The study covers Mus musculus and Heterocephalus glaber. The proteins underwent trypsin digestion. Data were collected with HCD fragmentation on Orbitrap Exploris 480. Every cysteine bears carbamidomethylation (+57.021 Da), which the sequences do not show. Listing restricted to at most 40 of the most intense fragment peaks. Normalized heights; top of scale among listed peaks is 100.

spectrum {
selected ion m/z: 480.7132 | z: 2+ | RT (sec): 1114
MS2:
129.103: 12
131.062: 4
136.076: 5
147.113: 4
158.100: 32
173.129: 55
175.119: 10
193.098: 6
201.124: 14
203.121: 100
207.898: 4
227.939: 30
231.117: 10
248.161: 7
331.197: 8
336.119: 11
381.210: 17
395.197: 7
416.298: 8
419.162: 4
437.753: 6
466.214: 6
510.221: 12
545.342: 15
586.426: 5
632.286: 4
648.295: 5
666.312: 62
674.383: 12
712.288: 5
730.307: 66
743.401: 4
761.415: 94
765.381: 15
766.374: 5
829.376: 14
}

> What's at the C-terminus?
Lysine, K.

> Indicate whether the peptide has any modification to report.
Yes. To report: oxidation on M6.

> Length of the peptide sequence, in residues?
8 residues long.

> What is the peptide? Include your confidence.
MVGYDM[+15.9949]TK
Match probability: 0.99

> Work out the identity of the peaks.
  129.103 y1-H2O
  136.076 imm Y
  147.113 y1
  203.121 a2
  231.117 b2
  248.161 y2
  331.197 y3-CH4SO
  336.119 int GYD
  395.197 y3
  510.221 y4
  666.312 y6-CH4SO
  730.307 y6
  765.381 y7-CH4SO
  829.376 y7

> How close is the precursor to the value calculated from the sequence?
+2.7 ppm, based on a calculated m/z of 480.7119.

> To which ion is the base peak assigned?
What appears at m/z 203.121 is a2, namely the first 2 residues (MV), charge 1+, minus CO.

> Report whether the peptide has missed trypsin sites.
There are none.